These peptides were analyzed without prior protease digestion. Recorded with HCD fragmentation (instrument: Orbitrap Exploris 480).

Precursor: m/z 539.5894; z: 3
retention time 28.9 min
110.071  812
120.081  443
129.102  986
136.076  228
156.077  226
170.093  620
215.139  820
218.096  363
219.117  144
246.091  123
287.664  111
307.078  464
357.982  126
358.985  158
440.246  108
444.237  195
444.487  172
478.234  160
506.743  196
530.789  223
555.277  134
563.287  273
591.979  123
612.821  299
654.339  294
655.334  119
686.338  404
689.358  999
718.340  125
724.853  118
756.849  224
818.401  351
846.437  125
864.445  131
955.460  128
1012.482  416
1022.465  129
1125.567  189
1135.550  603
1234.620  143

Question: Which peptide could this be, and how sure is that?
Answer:
1) NMM[Oxidation]VLGHEPRQTTS (confidence 0.99)

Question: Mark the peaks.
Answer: [(689.358, "y6"), (110.071, "immonium H"), (1012.482, "y9"), (686.338, "y12(2+)"), (218.096, "a2"), (818.401, "y7"), (612.821, "y11(2+)"), (654.339, "y12-CH4SO(2+)"), (563.287, "y10(2+)"), (506.743, "y9(2+)"), (1125.567, "y10"), (478.234, "y8(2+)"), (955.460, "y8"), (246.091, "b2")]

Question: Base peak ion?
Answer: The identity of the m/z 689.358 peak is y6: the last 6 residues (PRQTTS), charge 1+.

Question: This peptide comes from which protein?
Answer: 26S proteasome non-ATPase regulatory subunit 14 (PSMD14, O00487, Homo sapiens), residues 166 to 179.

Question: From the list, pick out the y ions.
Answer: y6, y7, y8, y9, y10, y11 and y12.

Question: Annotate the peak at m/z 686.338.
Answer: m/z 686.338, ion y12(2+), the last 12 residues (MVLGHEPRQTTS), charge 2+.